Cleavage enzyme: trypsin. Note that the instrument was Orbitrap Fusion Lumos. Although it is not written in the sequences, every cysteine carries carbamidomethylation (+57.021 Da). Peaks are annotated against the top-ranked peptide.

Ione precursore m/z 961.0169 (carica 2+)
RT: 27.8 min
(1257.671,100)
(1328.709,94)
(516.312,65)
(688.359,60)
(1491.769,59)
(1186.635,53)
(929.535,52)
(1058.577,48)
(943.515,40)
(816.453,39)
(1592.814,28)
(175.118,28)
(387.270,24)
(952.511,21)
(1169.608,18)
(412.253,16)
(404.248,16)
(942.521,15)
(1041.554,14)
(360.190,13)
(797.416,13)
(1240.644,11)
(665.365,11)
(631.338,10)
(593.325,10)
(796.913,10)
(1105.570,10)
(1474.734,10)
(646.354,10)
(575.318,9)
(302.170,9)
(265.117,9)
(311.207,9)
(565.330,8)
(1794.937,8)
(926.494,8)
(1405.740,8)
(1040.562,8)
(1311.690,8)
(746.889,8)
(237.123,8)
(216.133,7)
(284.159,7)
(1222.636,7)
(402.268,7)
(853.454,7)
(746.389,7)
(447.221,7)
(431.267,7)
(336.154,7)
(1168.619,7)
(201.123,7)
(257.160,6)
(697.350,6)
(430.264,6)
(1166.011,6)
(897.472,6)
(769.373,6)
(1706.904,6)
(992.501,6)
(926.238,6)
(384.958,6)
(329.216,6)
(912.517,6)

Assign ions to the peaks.
* 175.12 = y1
* 201.12 = int(SL)
* 216.13 = b2
* 237.12 = int(TY-CO)
* 257.16 = y2-NH3
* 265.12 = int(TY)
* 284.16 = int(SLT-H2O)
* 302.17 = int(SLT)
* 311.21 = b3-H2O
* 329.22 = b3
* 336.15 = int(TYA)
* 387.27 = y3
* 402.27 = a4
* 412.25 = b4-H2O
* 430.26 = b4
* 516.31 = y4
* 565.33 = a5
* 575.32 = b5-H2O
* 593.33 = b5
* 631.34 = y5
* 646.35 = b6-H2O
* 688.36 = y6
* 746.39 = y13^2+
* 746.89 = y13^2+ M+1
* 796.91 = y14^2+
* 797.42 = y14^2+ M+1
* 816.45 = y7
* 853.45 = y15^2+
* 912.52 = y8-NH3
* 929.54 = y8
* 952.51 = precursor-NH3^2+
* 992.50 = b9
* 1040.56 = y9-H2O
* 1041.55 = y9-NH3
* 1058.58 = y9
* 1168.62 = y10-H2O
* 1169.61 = y10-NH3
* 1186.64 = y10
* 1240.64 = y11-NH3
* 1257.67 = y11
* 1311.69 = y12-NH3
* 1328.71 = y12
* 1474.73 = y13-NH3
* 1491.77 = y13
* 1592.81 = y14

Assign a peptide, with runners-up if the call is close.
KSLTYAAQELKGDELVR
Match probability: 0.99